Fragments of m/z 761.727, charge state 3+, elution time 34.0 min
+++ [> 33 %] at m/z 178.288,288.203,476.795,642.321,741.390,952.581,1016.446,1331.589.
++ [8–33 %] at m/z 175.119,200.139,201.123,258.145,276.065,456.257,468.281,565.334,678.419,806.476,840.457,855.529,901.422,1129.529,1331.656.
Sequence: ARIDGEVC[Carbamidomethyl]DLSDPPKLELQK
Match confidence: strong, 90%
Modifications: carbamidomethylation on C8
Calculated monoisotopic mass: 2282.1576 Da
Intensity explained: 79%
Backbone bonds with an ion: 8 of 19
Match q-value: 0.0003
Source protein: UvrABC system protein A (uvrA, Q8X5U9)
Protein positions: 177-196
Species: Escherichia coli
Fragment matches:
internal LS: 201.123
y2-NH3: 258.145
internal C[Carbamidomethyl]D: 276.065
b4: 456.257
y8-NH3 2+: 468.281
y8 2+: 476.795
internal PPKLE: 565.334
b6: 642.321
internal PPKLEL: 678.419
b7: 741.390
y7: 855.529
b8: 901.422
y8: 952.581
b9: 1016.446
b10: 1129.529
b12: 1331.589

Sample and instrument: Sample source (organism): Escherichia coli. Anti-FLAG pulldown with TEV elution; sulfo-SDA crosslinking (50-1000 µM) with UV stimulation at 365 nm; LysC/trypsin digestion; Superdex peptide SEC fractionation; nanoLC on 50 cm EASY-Spray C18; Orbitrap Fusion Lumos DDA with HCD; xiSEARCH. Sample conditions: run type: fraction series; strain: K12; material: affinity pull-down eluate from cell lysate; genotype: SPA-tagged yacL; treatment: anti-FLAG pull-down, bait YacL; extract: sulfo-SDA crosslinked tryptic peptides, peptide size exclusion fraction; fraction: SEC fraction 08. The sample was digested using trypsin. The measurements were made on Orbitrap Fusion Lumos.